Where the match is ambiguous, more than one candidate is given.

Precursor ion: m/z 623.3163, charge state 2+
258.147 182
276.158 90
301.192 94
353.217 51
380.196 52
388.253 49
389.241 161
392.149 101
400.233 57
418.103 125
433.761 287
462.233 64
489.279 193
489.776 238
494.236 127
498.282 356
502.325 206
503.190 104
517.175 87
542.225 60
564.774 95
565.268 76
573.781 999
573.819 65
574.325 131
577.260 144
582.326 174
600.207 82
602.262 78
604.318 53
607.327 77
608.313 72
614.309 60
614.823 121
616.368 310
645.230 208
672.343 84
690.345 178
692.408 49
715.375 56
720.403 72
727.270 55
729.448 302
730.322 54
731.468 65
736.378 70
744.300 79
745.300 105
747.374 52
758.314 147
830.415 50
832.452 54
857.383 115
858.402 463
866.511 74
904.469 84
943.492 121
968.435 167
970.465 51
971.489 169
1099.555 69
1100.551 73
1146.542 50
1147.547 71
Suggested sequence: VC(triox)EHLNLLEK
Certainty: good, 90%
Calculated mass: 1244.6071 Da | Error: +8.8 ppm | Backbone bonds with an ion: 8 of 9 | Order not fixed by the main ion series: E9-K10
Peak identities: 573.781 (y9 2+); 498.282 (y8 2+); 616.368 (y5); 729.448 (y6); 433.761 (y7 2+); 489.776 (y8-H2O 2+ 13C); 502.325 (y4); 489.279 (y8-H2O 2+); 258.147 (y2-H2O); 389.241 (y3); 494.236 (int(EHLN)); 418.103 (int(C(triox)EH)); 857.383 (b7); 564.774 (y9-H2O 2+); 276.158 (y2); 517.175 (b4); 744.300 (b6); 565.268 (y9-NH3 2+); 866.511 (y7); 614.309 (prec-H2O 2+); 727.270 (b6-NH3); 380.196 (int(EHL)); 970.465 (b8); 1146.542 (y9)

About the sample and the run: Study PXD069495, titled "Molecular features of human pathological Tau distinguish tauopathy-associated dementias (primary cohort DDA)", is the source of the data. The biological source of the sample is Homo sapiens. The sample: material: cerebral cortex; clinical group: Alzheimer disease; extract: sarkosyl-insoluble fraction. Protein digestion was performed with trypsin. Spectra from timsTOF Pro.